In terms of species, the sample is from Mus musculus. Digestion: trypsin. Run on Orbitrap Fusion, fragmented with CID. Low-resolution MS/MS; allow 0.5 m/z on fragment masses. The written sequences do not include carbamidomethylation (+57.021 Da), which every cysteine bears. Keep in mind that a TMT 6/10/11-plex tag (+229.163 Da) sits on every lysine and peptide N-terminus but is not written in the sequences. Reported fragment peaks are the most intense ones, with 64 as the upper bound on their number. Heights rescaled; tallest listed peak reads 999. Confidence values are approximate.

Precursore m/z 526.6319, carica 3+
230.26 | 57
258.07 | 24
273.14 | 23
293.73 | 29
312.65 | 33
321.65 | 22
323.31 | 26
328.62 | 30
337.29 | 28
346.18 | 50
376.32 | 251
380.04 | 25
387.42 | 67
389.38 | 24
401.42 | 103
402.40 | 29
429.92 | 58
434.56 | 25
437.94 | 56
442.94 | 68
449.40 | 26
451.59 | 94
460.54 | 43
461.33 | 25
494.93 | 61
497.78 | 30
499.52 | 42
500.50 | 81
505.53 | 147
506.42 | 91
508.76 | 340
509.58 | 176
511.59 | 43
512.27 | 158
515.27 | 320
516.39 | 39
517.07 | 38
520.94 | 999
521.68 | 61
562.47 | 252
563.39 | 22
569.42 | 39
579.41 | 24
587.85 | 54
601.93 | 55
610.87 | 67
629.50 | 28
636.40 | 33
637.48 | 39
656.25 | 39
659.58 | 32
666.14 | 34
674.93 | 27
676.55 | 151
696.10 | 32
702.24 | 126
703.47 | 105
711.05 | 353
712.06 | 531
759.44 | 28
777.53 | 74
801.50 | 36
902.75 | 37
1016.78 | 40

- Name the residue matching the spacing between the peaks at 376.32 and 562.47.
  The gap is 186.15, which matches tryptophan (W), residue mass 186.08.

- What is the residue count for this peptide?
  It contains 9 residues.

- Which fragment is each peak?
  y1 +K at 376.32 | y2 +W at 562.47 | y3 +N at 676.55 | y4 +T at 777.53 | y4 2+ at 389.38 | b2 +RE at 515.27 | b4 2+ +AS at 337.29 | b5 +Q at 801.50 | b5 2+ at 401.42 | b6 2+ +T at 451.59 | b7 2+ +N at 508.76 | b8 2+ +W at 601.93 | b3-NH3 at 569.42 | prec-H2O 3+ at 520.94 | b2 M+1 at 516.39 | y2 M+1 at 563.39

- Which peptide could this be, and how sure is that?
  REASQTNWK, probability 99%